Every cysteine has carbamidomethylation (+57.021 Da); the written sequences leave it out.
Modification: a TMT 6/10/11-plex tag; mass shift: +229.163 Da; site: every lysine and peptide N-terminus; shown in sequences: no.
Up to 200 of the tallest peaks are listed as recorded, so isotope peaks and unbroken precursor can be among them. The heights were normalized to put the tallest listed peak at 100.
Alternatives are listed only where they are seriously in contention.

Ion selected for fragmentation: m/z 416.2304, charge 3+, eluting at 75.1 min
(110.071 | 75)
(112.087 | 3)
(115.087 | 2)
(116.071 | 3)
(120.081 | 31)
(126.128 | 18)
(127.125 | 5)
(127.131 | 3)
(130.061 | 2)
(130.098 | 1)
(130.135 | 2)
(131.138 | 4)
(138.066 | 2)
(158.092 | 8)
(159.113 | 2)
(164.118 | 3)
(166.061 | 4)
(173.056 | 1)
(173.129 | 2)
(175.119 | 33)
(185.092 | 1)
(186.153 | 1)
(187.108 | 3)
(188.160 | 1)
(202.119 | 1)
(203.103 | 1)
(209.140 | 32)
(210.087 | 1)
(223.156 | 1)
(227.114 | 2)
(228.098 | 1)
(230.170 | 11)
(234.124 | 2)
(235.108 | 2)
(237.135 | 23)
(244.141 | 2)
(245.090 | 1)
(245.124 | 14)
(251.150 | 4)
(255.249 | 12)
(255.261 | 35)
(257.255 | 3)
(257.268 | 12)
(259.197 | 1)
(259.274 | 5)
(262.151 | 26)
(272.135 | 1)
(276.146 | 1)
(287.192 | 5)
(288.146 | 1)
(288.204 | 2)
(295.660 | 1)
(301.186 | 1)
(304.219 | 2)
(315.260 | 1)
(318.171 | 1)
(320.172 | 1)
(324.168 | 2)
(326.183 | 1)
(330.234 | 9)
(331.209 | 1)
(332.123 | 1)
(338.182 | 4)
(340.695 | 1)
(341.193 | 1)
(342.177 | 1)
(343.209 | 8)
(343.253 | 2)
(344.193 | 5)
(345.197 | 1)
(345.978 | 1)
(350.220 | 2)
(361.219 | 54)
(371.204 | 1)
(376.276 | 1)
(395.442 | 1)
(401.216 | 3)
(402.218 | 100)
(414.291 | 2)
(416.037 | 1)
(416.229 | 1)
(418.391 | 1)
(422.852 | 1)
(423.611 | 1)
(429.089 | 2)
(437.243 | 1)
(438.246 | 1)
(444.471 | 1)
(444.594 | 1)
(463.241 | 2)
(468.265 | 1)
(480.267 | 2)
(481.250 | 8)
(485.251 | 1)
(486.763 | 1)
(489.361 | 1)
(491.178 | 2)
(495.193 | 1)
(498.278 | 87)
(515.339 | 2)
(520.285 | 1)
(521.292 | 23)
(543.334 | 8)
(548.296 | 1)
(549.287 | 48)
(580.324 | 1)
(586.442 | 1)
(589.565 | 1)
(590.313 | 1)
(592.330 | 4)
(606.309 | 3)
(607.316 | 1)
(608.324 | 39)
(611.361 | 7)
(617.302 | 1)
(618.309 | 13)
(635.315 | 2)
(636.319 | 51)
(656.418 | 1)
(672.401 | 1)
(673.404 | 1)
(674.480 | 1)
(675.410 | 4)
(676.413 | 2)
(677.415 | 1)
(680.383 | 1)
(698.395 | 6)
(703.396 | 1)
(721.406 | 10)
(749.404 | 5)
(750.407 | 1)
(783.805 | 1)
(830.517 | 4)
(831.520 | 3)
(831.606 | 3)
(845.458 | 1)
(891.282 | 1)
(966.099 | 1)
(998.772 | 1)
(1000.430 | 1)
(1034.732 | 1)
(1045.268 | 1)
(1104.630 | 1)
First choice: GDFSIHVSR 0.99
Modified residues: only the fixed ones | Share of listed intensity explained: 80% | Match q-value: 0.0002 | Measured neutral mass: 1245.669 Da
Labelled peaks:
mz,ion
110.071,imm H
112.087,imm R-NH3
120.081,imm F
126.128,tag reporter
127.125,tag reporter
127.131,tag reporter
130.135,tag reporter
131.138,tag reporter
158.092,y1-NH3+
159.113,VS-CO internal
175.119,y1+
187.108,VS internal
209.140,HV-CO internal
223.156,IH-CO internal
230.170,cleaved tag
235.108,FS internal
237.135,HV internal
244.141,y2-H2O+
245.124,y2-NH3+
251.150,IH internal
259.197,a1+
262.151,y2+
287.192,b1+
320.172,SIH-H2O internal
324.168,HVS internal
338.182,SIH internal
340.695,y6-H2O++
343.209,y3-H2O+
344.193,y3-NH3+
345.197,y3-NH3+ M+1
350.220,IHV internal
361.219,y3+
402.218,b2+
416.229,precursor+++
480.267,y4-H2O+
481.250,y4-NH3+
485.251,FSIH internal
498.278,y4+
521.292,a3+
549.287,b3+
608.324,a4+
611.361,y5+
618.309,b4-H2O+
636.319,b4+
680.383,y6-H2O+
698.395,y6+
721.406,a5+
749.404,b5+
750.407,b5+ M+1
845.458,y7+

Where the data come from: Sample species: Cyprinodon variegatus. Sample details: run type: fraction series; material: liver; sex: male; TMT mix: 5 ethinyl estradiol 100 ng/L pools and 5 solvent control (DMSO) pools; time: 7 days exposure. The proteins were cleaved with trypsin. Instrument = LTQ Orbitrap Elite.